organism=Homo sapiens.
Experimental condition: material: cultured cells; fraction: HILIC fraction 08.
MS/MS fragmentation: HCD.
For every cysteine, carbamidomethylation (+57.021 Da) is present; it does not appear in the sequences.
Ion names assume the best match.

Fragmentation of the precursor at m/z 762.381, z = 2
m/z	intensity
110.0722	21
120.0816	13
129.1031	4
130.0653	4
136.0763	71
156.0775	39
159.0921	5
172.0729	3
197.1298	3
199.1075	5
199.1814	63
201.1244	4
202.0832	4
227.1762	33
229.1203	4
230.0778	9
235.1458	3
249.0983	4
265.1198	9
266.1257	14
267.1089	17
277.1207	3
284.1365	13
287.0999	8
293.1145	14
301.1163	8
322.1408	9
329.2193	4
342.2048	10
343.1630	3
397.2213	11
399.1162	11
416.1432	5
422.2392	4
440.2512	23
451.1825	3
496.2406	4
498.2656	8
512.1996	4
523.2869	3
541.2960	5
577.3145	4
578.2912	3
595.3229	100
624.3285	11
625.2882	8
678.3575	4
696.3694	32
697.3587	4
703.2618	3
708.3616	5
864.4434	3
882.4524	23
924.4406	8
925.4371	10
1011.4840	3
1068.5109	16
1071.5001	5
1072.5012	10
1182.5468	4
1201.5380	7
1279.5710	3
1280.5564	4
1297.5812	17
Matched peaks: y5 at 595.3229, a2 at 199.1814, y1 at 156.0775, b2 at 227.1762, y6 at 696.3694, y7 at 882.4524, internal PTLQ at 440.2512, imm(H) at 110.0722, y11 at 1297.5812, y2-NH3 at 267.1089, y9 at 1068.5109, y2-H2O at 266.1257, y2 at 284.1365, y3 at 397.2213, b3 at 342.2048, internal DN at 230.0778, y4 at 498.2656, internal DNG at 287.0999, internal NGE at 301.1163, b6-NH3 at 625.2882, internal DNGE at 416.1432, internal TP at 199.1075, imm(W) at 159.0921, internal LD-CO at 201.1244, y11-NH3 at 1280.5564, y6-H2O at 678.3575, internal LD at 229.1203, y10 at 1182.5468, b5-NH3 at 496.2406, y5-H2O at 577.3145, internal DN-CO at 202.0832, y11-H2O at 1279.5710, y8 at 1011.4840, y5-NH3 at 578.2912, y7-H2O at 864.4434, internal NG at 172.0729, internal LDN at 343.1630
Leading candidate: ILDNGEWTPTLQH
Assignment confidence: confident
Modified residues: none
Calculated mass: 1522.7416 Da
Intensity explained: 70%
Backbone bonds with an ion: 11 of 12
Protein's organism: Homo sapiens
Precursor neutral mass: 1522.747 Da
Order not shown by the fragments: none